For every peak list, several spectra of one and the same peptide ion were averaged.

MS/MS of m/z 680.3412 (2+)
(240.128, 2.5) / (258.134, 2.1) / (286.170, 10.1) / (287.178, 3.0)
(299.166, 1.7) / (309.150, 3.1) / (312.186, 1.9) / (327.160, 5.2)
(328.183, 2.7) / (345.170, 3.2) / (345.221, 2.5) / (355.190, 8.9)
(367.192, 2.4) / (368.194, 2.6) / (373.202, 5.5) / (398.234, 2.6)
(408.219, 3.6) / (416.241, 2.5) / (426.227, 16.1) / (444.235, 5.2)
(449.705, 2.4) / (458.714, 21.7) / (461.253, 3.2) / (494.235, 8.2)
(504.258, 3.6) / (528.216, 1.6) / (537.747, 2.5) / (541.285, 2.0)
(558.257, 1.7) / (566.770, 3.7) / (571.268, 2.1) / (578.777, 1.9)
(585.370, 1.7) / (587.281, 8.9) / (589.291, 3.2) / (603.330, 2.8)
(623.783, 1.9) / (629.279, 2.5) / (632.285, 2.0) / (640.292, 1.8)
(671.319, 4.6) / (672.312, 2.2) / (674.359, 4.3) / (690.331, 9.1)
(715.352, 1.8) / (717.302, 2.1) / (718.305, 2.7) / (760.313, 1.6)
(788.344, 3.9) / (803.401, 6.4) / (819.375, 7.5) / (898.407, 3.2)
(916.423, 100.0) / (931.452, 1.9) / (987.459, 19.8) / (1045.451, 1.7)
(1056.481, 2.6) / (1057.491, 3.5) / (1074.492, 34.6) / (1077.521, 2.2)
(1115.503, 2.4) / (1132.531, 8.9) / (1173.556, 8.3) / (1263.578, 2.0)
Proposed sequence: SVVSAPETEDAVR
Estimated probability: 0.99
Molecular formula: C56H94N16O23
Theoretical neutral mass: 1358.6678 Da
Interpreted peaks:
916.423 y8
1074.492 y10
458.714 y8++
987.459 y9
426.227 b5-H2O
286.170 b3
690.331 y6
587.281 y11++
355.190 b4-H2O
1173.556 y11
494.235 y9++
819.375 y7
373.202 b4
444.235 b5
671.319 p-H2O++
589.291 y5
898.407 y8-H2O
287.178 b3 iso1
1056.481 y10-H2O
416.241 a5
345.221 y3
537.747 y10++
449.705 y8-H2O++
672.312 y6-H2O
571.268 y5-H2O
541.285 b6
578.777 y11-NH3++

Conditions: The sample is from Zea mays. Spectra were acquired by CID fragmentation.